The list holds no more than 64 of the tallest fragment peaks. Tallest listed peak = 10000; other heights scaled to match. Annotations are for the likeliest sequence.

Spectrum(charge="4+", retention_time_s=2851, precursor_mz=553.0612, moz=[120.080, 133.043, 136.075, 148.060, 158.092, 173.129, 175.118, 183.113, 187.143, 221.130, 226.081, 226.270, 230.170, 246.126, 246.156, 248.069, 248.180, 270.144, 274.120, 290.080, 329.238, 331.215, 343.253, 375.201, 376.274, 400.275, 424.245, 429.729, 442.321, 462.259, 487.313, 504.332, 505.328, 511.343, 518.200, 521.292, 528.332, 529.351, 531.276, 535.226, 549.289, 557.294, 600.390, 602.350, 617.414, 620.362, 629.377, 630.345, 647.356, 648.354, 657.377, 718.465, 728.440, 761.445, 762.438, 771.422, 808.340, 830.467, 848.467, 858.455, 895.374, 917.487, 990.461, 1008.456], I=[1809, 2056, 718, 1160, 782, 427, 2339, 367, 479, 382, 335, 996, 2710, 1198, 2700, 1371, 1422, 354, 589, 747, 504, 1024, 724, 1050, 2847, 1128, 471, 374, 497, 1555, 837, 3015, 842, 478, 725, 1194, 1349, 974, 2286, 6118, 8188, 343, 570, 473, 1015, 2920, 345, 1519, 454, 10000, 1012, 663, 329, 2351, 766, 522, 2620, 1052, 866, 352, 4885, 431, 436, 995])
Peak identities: [(120.08, "F immonium"), (230.17, "whole tag"), (329.24, "b1"), (376.27, "y1"), (400.28, "b2"), (487.31, "y2-17"), (504.33, "y2"), (528.33, "b3"), (600.39, "y3-17"), (617.41, "y3"), (629.38, "a4"), (657.38, "b4"), (718.47, "y4"), (771.42, "b5"), (858.46, "b6")]
Candidate sequences: {"(tmt)-VAQENSSTFGLQTLQK(tmt)": "confident"}
Mods: a TMT 6/10/11-plex tag on the N-terminus and a TMT 6/10/11-plex tag on K16; Monoisotopic mass: 2208.2156 Da; Error: +0.0 ppm; Matched intensity: 20%; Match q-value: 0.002; Protein match: Probable JmjC domain-containing histone demethylation protein 2C (JMJD1C, Q15652); Location: 521-536; Observed mass: 2208.216 Da; Order taken from the database: S7-Q12

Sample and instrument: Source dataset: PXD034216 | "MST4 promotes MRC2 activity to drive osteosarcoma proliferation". Sample origin: Homo sapiens. Experimental condition: strain: SaOS-2; material: osteosarcoma cells; tmt mix: MST4 overexpression and empty vector control, three replicates each. The protein sample was treated with trypsin for digestion. The mass spectrometer used was Orbitrap Fusion, with HCD as the fragmentation method.